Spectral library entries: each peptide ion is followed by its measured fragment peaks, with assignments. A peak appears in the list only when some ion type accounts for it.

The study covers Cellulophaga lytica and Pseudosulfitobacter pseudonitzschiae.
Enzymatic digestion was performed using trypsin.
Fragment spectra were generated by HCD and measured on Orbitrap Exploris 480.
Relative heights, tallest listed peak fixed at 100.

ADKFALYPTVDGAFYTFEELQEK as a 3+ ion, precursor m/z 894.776
120.081 87 Imm-F
129.103 25 y1-18
136.076 70 Imm-Y
147.113 15 y1
258.146 15 y2-18
387.191 15 y3-17
404.216 27 y3
413.203 37 internal PTVD
462.236 21 b4
470.227 14 internal PTVDG
517.299 32 y4
533.272 20 b5
646.351 67 b6
775.387 49 y6
791.411 15 b7-18
809.419 78 b7
922.458 72 y7
1023.494 100 y8
1168.543 16 y9-18
1186.564 91 y9
1349.670 19 b13
1461.685 14 y12
1576.710 15 y13
Match probability: 0.99